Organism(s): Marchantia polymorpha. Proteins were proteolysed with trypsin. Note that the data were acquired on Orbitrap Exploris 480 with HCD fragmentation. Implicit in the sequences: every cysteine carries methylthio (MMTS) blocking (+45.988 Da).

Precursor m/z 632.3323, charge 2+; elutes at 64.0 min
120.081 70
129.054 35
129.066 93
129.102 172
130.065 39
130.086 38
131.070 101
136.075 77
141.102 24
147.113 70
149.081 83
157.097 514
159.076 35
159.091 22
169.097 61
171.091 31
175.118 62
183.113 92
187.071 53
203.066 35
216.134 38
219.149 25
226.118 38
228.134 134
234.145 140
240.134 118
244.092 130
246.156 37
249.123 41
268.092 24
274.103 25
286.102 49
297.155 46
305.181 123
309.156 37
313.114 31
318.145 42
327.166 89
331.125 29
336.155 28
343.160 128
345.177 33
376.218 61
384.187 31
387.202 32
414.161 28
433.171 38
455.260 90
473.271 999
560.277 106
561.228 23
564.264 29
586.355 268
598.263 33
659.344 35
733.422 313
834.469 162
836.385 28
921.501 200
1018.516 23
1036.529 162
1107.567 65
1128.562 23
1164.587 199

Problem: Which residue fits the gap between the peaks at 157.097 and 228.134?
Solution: Gap 71.037: alanine (A), residue mass 71.037.

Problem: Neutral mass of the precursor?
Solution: Computed: 1262.650 Da. Method: (m/z − 1.00728) × 2.

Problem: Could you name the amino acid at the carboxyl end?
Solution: The residue is lysine (K).

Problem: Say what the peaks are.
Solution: 147.113 is y1; 234.145 is y2; 305.181 is y3; 376.218 is y4; 473.271 is y5; 586.355 is y6; 733.422 is y7; 834.469 is y8; 921.501 is y9; 1036.529 is y10; 1107.567 is y11; 1164.587 is y12; 157.097 is b2; 228.134 is b3; 343.160 is b4; 130.086 is y1-NH3; 216.134 is y2-H2O; 455.260 is y5-H2O; 1018.516 is y10-H2O; 129.102 is a2; 129.066 is internal GA; 141.102 is internal PA-CO; 159.076 is internal AS; 169.097 is internal PA; 187.071 is internal AD; 203.066 is internal DS; 240.134 is internal PAA; 244.092 is internal GAD; 249.123 is internal TF; 274.103 is internal ADS; 318.145 is internal STF-H2O; 327.166 is internal PAAS; 331.125 is internal GADS; 336.155 is internal STF; 120.081 is imm(F)

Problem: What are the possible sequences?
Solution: VGADSTFLPAASK - secure, 99%

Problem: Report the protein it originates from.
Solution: DAGKc domain-containing protein (Mp_5g14360, A0AAF6BIA7), residues 471 to 483; it is shared, with other genes numbering 1.

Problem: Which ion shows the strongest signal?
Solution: What appears at m/z 473.271 is y5, namely the last 5 residues (PAASK), charge 1+.

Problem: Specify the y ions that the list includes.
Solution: y1, y2, y3, y4, y5, y6, y7, y8, y9, y10, y11 and y12.